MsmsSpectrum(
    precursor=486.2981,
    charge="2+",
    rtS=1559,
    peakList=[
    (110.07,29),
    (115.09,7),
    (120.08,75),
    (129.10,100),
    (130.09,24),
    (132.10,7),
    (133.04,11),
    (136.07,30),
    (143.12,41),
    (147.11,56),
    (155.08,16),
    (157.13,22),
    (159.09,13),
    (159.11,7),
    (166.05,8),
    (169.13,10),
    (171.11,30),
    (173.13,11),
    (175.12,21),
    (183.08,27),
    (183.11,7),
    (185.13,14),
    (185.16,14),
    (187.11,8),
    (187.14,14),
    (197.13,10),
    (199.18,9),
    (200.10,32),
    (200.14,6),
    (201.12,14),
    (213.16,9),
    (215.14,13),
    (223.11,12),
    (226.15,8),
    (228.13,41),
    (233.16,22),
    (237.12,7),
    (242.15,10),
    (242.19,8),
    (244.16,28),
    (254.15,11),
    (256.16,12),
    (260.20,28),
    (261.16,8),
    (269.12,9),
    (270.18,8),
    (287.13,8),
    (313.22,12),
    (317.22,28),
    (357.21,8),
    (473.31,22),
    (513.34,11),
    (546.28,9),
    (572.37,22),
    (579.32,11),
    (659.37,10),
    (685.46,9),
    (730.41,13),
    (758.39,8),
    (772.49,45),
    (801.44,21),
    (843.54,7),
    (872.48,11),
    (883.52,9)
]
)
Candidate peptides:
* AQSIVGVGLK	secure, 99%
Mods: none
Mass error: +0.5 ppm
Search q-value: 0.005
Residues whose order the peaks leave open: A1-Q2, G6-V7
Annotated peaks: 129.10 [y1-H2O], 130.09 [y1-NH3], 147.11 [y1], 183.08 [b2-NH3], 200.10 [b2], 242.19 [y2-H2O], 256.16 [internal VGV], 260.20 [y2], 269.12 [b3-H2O], 270.18 [internal IVG], 287.13 [b3], 317.22 [y3], 357.21 [internal SIVG], 473.31 [y5], 572.37 [y6], 685.46 [y7], 772.49 [y8], 883.52 [y9-NH3]

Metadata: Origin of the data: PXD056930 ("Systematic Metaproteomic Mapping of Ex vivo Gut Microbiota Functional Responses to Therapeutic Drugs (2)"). Proteolytic enzyme: trypsin. Fragment spectra were generated by HCD and measured on Orbitrap Exploris 480.